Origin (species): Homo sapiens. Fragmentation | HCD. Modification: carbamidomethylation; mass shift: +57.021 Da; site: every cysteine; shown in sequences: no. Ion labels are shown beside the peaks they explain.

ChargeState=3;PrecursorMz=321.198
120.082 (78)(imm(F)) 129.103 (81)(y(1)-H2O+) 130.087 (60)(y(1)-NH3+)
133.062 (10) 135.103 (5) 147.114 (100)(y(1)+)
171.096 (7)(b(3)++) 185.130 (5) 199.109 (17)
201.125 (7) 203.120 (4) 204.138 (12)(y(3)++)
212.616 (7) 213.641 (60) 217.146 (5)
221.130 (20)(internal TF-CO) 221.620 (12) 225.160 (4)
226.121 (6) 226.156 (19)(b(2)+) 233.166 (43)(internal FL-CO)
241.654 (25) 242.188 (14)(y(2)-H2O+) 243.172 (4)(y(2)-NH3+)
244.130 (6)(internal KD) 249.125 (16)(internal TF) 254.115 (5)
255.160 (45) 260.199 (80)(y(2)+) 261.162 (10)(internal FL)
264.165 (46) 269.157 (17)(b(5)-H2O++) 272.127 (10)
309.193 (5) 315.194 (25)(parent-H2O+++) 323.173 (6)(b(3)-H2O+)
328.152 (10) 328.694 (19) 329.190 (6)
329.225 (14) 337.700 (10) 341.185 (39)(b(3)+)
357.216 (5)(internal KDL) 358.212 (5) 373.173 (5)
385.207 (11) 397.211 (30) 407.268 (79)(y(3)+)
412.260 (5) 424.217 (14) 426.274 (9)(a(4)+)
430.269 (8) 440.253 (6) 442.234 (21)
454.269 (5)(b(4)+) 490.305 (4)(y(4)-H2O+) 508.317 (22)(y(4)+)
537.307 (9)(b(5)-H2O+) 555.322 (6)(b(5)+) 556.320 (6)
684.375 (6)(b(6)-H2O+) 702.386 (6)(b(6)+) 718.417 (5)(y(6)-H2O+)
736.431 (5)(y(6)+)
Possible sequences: {"PKDLTFLK": "99%"}
Modifications: none
Chemical formula: C46H76N10O12
Share of listed intensity explained: 64%
Bonds covered: 6 of 7
Protein match: Tyrosine-protein kinase BTK (BTK, Q06187)
Organism: Homo sapiens